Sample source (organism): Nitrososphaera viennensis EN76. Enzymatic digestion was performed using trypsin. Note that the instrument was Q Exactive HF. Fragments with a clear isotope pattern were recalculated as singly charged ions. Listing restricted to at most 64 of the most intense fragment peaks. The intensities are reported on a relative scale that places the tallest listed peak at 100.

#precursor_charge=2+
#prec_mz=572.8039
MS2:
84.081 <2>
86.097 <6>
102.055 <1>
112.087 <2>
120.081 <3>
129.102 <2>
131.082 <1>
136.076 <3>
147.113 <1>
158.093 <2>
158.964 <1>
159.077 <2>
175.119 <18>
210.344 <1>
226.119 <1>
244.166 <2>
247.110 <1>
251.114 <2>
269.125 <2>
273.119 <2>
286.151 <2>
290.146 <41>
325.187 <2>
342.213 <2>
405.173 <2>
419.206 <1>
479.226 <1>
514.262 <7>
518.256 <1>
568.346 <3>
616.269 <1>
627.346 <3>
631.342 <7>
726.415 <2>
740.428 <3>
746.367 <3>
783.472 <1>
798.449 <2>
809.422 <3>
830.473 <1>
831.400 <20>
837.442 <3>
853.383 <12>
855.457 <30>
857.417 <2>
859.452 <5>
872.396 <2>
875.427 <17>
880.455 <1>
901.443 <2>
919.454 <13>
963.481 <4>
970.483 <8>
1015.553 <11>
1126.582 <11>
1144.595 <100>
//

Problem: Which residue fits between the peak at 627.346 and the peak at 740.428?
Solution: Gap of 113.082 observed, consistent with residue mass 113.084 for leucine or isoleucine (L/I).

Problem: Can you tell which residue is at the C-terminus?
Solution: R = arginine.

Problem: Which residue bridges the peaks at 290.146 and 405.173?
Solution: Delta = 115.027; match: aspartate (D) (residue mass 115.027).

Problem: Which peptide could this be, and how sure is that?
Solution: ERLDLIDDR - 0.99

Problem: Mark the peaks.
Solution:
1144.595 → precursor
290.146 → y2
855.457 → b7
175.119 → y1
1015.553 → y8
970.483 → b8
514.262 → b4
631.342 → y5
86.097 → imm. L/I
859.452 → y7
746.367 → y6
627.346 → b5
740.428 → b6
837.442 → b7-H2O
269.125 → b2-NH3
273.119 → y2-NH3
158.093 → y1-NH3
286.151 → b2
112.087 → imm. R-NH3
405.173 → y3
518.256 → y4
102.055 → a1

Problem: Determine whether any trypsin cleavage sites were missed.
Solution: n = 1; after R2.